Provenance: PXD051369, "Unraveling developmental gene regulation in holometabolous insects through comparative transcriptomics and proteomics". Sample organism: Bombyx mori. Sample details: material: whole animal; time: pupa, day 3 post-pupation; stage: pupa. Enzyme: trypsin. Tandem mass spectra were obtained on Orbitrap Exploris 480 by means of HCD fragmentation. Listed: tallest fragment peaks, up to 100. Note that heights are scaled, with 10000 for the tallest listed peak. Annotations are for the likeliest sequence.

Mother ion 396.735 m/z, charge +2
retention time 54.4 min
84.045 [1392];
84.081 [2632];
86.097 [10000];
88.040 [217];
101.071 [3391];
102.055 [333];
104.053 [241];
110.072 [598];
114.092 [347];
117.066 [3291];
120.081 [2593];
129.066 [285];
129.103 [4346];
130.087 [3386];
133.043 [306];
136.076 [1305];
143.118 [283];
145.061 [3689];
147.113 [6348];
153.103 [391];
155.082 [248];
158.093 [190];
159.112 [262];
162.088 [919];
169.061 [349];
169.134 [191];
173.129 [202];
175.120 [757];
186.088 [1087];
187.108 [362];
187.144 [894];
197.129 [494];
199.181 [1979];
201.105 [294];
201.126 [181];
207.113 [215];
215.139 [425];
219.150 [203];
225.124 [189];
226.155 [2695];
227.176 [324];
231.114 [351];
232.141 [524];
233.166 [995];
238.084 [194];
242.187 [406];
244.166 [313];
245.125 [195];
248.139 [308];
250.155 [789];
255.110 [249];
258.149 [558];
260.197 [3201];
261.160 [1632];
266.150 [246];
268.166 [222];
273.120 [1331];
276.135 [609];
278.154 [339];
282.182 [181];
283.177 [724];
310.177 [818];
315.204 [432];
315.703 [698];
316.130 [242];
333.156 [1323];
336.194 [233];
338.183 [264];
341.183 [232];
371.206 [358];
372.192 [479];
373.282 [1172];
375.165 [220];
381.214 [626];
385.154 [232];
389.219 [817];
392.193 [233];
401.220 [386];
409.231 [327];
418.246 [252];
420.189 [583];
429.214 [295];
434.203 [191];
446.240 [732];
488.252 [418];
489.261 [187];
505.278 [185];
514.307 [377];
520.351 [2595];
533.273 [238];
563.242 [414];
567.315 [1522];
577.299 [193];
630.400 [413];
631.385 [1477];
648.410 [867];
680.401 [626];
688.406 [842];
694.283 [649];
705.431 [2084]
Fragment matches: 147.113 (y1 +K); 260.197 (y2 +I); 373.282 (y3 +L); 520.351 (y4 +F); 648.410 (y5 +Q); 705.431 (y6 +G); 145.061 (b2 +SG); 273.120 (b3 +Q); 420.189 (b4 +F); 533.273 (b5 +L); 129.103 (y1-H2O); 130.087 (y1-NH3); 242.187 (y2-H2O); 631.385 (y5-NH3); 688.406 (y6-NH3); 255.110 (b3-H2O); 117.066 (a2); 245.125 (a3); 392.193 (a4); 505.278 (a5); 158.093 (internal-GQ-CO); 186.088 (internal-GQ); 199.181 (internal-LI-CO); 227.176 (internal-LI); 233.166 (internal-FL-CO); 248.139 (internal-QF-CO); 261.160 (internal-FL); 276.135 (internal-QF); 333.156 (internal-GQF); 389.219 (internal-QFL); 446.240 (internal-GQFL); 84.045 (imm(Q-NH3)); 84.081 (imm(K-NH3)); 86.097 (imm(L/I)); 101.071 (imm(Q)); 120.081 (imm(F))
Possible sequences:
1. SGQFLIK: confident, 99%
Elemental formula: C37H61N9O10
Theoretical neutral mass: 791.4541 Da
Explained intensity: 70%
Bond coverage: 6 of 6
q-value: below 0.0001
Measured neutral mass: 791.455 Da
Residues the ladder does not order: none